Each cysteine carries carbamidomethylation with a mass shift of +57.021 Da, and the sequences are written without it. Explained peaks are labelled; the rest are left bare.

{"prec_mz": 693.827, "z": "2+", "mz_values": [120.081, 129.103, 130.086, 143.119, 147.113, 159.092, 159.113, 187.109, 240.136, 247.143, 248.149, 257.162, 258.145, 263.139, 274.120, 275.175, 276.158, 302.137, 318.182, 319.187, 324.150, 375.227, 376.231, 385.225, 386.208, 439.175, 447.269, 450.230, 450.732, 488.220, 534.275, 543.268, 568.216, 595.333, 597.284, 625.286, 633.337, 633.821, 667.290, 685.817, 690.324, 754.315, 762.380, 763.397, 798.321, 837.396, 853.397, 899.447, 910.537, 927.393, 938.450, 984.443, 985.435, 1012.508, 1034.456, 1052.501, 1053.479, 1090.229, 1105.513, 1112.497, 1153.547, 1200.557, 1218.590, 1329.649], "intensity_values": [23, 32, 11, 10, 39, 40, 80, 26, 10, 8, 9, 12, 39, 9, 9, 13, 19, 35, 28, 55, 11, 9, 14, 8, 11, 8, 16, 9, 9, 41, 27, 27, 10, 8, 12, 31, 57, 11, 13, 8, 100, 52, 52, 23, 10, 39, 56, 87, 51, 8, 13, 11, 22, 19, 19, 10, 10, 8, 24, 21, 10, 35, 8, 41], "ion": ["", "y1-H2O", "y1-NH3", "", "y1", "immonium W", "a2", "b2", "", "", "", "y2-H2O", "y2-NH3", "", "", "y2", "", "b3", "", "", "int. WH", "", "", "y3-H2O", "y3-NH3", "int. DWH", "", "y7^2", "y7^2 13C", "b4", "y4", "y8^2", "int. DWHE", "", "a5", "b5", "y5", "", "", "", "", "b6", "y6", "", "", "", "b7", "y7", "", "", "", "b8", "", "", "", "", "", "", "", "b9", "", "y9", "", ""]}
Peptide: SVDWHEVMQQK
ID confidence: 99%
Competing matches: n/a
Formula: C60H91N17O19S
Cleavages seen: 9 of 10
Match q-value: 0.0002
Order not shown by the fragments: S1-V2

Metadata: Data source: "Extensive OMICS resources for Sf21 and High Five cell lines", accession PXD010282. Species in the dataset: Spodoptera frugiperda and Trichoplusia ni. Conditions of this sample: strain: High Five; material: cells; extract: tryptic peptides, high pH reversed-phase prefractionated; method: MaxQuant Andromeda peak list, HCD FTMS. The enzyme used for digestion was trypsin. Fragment m/z values are singly charged equivalents where a charge could be assigned, and as recorded otherwise.